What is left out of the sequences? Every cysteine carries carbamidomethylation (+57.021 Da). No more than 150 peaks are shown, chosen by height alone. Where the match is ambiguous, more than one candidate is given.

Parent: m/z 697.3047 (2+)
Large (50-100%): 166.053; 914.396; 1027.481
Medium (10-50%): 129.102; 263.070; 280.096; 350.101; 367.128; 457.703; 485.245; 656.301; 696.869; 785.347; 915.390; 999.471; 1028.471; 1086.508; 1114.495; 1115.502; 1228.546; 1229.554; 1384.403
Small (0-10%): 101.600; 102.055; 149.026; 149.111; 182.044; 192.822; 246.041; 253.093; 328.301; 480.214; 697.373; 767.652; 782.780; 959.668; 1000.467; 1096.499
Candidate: ARAGEGNEEISNM[Oxidation]
Reliability: 99%
Molecular formula: C53H88N18O24S | Mass error: +0.6 ppm | Backbone bonds with an ion: 7 of 12 | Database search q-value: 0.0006 | From protein: Kinesin-like protein KIF21A (KIF21A, Q7Z4S6) | Protein positions: 466-478 | Species: Homo sapiens | Residues the ladder does not order: A1-E5, G6-N7
Assignments:
mz,ion
102.055,imm. E
166.053,y1
263.070,y2-NH3
280.096,y2
350.101,y3-NH3
367.128,y3
457.703,b9(2+)
480.214,y4
485.245,b5
656.301,b7
785.347,b8
914.396,b9
1027.481,b10
1096.499,b11-H2O
1114.495,b11
1115.502,b11 M+1
1228.546,b12
1229.554,b12 M+1

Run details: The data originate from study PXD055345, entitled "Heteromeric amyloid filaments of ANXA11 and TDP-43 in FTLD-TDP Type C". Species of origin: Homo sapiens. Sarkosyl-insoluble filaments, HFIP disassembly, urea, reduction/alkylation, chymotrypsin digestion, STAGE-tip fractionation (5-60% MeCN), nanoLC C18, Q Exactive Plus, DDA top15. Experimental condition: material: prefrontal cortex, sarkosyl-insoluble filament extract; clinical group: FTLD-TDP type C; extract: sarkosyl-insoluble, chymotrypsin digest; fraction: 5. Enzyme used for proteolysis: chymotrypsin. Fragment spectra were generated by HCD and measured on Q Exactive Plus.